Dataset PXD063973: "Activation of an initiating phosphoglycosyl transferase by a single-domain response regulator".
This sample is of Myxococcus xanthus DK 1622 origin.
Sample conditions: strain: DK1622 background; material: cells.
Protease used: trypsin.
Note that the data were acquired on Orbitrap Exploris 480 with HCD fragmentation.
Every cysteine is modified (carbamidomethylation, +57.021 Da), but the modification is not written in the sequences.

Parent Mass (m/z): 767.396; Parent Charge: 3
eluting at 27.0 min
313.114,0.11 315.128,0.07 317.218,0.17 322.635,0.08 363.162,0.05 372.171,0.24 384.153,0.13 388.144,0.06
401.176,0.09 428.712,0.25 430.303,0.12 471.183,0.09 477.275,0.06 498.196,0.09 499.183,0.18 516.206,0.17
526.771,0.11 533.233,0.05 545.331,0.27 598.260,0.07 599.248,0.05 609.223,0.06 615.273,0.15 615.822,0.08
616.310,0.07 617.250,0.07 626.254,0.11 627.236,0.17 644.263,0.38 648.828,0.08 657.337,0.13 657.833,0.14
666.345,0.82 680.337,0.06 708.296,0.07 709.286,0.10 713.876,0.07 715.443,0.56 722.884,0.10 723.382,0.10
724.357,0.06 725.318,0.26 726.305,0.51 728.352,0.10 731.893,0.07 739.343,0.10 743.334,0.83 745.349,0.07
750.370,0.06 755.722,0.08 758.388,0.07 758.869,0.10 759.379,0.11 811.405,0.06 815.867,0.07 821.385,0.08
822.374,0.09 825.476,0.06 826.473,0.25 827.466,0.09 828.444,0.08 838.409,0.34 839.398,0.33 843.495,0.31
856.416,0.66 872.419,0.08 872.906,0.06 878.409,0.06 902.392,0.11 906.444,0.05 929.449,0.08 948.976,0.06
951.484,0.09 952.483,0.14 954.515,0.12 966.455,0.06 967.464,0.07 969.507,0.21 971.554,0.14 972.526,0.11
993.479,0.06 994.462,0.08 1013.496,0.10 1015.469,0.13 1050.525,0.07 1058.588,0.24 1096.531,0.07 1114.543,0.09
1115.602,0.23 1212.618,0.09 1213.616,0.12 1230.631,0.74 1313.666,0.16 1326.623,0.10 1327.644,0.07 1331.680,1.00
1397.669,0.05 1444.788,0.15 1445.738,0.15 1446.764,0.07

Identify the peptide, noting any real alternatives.
QSNADQVLITN(+0.98)GSQQGIDLVAK
Conf.: high

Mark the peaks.
313.114	b3-NH3
315.128	int. ADQ
317.218	y3
384.153	b4-NH3
388.144	int. SNAD
401.176	b4
430.303	y4
477.275	y9-H2O 2+
498.196	b5-H2O
499.183	b5-NH3
516.206	b5
545.331	y5
615.822	y12 2+
626.254	b6-H2O
627.236	b6-NH3
644.263	b6
657.337	y13-H2O 2+
657.833	y13-NH3 2+
666.345	y13 2+
713.876	y14-H2O 2+
715.443	y7
722.884	y14 2+
723.382	y14 2+ 13C
725.318	b7-H2O
726.305	b7-NH3
743.334	b7
825.476	y8-H2O
826.473	y8-NH3
838.409	b8-H2O
839.398	b8-NH3
843.495	y8
856.416	b8
951.484	b9-H2O
952.483	b9-NH3
969.507	b9
971.554	y9
1058.588	y10
1115.602	y11
1212.618	y12-H2O
1213.616	y12-NH3
1230.631	y12
1313.666	y13-H2O
1331.680	y13

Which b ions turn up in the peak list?
b4, b5, b6, b7, b8 and b9.

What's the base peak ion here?
Ion y13 is the peak at m/z 1331.680: the last 13 residues (TNGSQQGIDLVAK), charge 1+.

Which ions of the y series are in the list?
y3, y4, y5, y7, y8, y9, y10, y11, y12, y13 and y14.

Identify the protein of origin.
Aminotransferase, class I and II family protein (MXAN_0212, Q1DFS9), residues 101 to 122.